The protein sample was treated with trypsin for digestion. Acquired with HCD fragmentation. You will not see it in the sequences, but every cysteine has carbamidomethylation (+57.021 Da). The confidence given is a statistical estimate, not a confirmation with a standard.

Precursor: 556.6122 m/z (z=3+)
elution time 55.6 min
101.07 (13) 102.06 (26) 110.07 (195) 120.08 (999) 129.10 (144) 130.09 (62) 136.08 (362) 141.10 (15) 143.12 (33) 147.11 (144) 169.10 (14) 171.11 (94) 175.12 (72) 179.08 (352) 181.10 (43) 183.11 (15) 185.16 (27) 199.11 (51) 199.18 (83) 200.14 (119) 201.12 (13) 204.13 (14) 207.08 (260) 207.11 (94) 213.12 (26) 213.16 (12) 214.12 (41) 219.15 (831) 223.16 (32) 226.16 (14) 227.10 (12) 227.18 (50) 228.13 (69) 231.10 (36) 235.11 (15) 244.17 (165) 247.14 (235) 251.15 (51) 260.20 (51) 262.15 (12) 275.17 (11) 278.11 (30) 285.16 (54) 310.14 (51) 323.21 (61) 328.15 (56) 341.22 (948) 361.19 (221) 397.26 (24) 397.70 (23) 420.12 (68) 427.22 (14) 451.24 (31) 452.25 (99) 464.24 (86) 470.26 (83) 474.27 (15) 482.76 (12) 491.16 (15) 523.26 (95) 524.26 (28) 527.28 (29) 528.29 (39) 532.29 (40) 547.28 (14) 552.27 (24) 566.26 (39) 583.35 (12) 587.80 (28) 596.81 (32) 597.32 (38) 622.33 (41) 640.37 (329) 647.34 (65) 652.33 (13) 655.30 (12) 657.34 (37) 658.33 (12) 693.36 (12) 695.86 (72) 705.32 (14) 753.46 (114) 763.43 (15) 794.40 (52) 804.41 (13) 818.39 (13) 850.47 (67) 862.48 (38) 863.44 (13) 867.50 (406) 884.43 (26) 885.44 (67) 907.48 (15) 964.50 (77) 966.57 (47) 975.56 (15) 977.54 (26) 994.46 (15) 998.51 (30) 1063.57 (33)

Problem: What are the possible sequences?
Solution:
#1 (carb)-YAPTEVGLHEMHIK [near certain]

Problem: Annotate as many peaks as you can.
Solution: 147.11 is y1 +K, 260.20 is y2 +I, 397.26 is y3 +H, 528.29 is y4 +M, 657.34 is y5 +E, 794.40 is y6 +H, 397.70 is y6++, 907.48 is y7 +L, 964.50 is y8 +G, 482.76 is y8++, 1063.57 is y9 +V, 532.29 is y9++, 596.81 is y10++ +E, 647.34 is y11++ +T, 695.86 is y12++ +P, 464.24 is y12+++, 207.08 is b1 +(carb)-Y, 278.11 is b2 +A, 129.10 is y1-H2O, 130.09 is y1-NH3, 587.80 is y10-H2O++, 179.08 is a1, 310.14 is internal-PTE-H2O, 328.15 is internal-PTE, 427.22 is internal-PTEV, 102.06 is imm(E), 110.07 is imm(H), 136.08 is imm(Y), 597.32 is y10++ M+1